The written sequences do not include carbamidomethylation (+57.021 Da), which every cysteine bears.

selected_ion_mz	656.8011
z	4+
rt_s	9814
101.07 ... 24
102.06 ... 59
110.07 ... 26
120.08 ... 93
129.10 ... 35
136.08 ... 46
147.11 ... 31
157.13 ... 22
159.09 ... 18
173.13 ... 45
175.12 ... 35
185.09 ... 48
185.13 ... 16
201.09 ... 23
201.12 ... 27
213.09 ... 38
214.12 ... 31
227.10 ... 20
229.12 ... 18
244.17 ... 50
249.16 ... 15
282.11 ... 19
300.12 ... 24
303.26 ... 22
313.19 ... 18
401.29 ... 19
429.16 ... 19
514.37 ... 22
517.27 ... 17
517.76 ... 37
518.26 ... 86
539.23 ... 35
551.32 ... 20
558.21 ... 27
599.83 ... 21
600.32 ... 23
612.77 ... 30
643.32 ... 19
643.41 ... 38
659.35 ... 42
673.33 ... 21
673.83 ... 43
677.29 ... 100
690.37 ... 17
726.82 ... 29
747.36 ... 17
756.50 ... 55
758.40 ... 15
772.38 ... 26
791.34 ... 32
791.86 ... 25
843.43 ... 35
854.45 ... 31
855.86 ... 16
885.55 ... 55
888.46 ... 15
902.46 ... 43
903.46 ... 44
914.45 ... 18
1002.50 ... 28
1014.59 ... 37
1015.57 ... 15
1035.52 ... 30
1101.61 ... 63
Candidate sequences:
- RPSPHDEEEFEVEEAAEAQAEPK: 0.90
Modifications: none | Chemical formula: C111H166N30O44 | Calculated mass: 2623.1674 Da | Matched intensity: 31% | Bonds covered: 10 of 22 | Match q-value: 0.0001 | Observed mass: 2623.175 Da | Residues whose order the peaks leave open: R1-E9, E17-E21
Labelled peaks:
147.11,y1
244.17,y2
772.38,y7
843.43,y8
914.45,y9
539.23,b9^2+
612.77,b10^2+
677.29,b11^2+
726.82,b12^2+
791.34,b13^2+
855.86,b14^2+
129.10,y1-H2O
101.07,imm Q
102.06,imm E
110.07,imm H
120.08,imm F
Probably co-isolated: DPSEEIEILLR (2+), giving y1 175.12, b2 213.09, b3 300.12, y3 401.29, b4 429.16, y4 514.37, b5 558.21, y5 643.41, y6 756.50, y8 1014.59, y9 1101.61

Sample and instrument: Sample species: Homo sapiens. Conditions of this sample: material: brain tissue; clinical group: idiopathic Parkinson's disease. Peptides were produced with trypsin as the protease. Instrument used: Q Exactive HF. Fragmentation used: HCD.